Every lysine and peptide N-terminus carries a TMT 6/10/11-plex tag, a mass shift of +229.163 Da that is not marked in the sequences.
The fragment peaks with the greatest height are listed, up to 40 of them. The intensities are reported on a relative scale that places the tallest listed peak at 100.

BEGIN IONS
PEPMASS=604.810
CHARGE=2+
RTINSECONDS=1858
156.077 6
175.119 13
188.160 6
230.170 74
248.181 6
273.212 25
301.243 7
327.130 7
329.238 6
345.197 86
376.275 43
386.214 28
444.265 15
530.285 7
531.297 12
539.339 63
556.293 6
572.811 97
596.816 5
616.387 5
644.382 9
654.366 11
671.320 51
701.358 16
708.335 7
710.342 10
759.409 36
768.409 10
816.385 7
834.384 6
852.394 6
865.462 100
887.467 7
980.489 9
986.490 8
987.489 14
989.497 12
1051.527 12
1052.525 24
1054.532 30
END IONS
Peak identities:
- y1, 175.119
- b1, 329.238
- b2, 444.265
- b3, 531.297
- b4, 644.382
- b5, 759.409
- b6, 887.467
- y3-CH4SO, 386.214
- y6-CH4SO, 701.358
- y7-CH4SO, 816.385
- a1, 301.243
- a4, 616.387
- p-CH4SO^2, 572.811
- whole tag, 230.170
Best candidate: VDSIDQM(+15.99)R
Reliability: fairly high
Mods: oxidation on M7
Molecular formula: C46[13C]4H86N13[15N]O18S
Monoisotopic mass: 1207.6070 Da
Matched intensity: 37%
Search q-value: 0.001
Neutral mass: 1207.605 Da

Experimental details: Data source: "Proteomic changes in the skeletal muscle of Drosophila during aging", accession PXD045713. The material is from Drosophila melanogaster. Experimental condition: run type: fraction series; strain: w1118; material: thorax (skeletal muscle), male; mixed conditions: age 1 week and 8 weeks; fraction: 8. Digestion was done with trypsin. The instrument in this experiment was Orbitrap Fusion; ions were fragmented by HCD.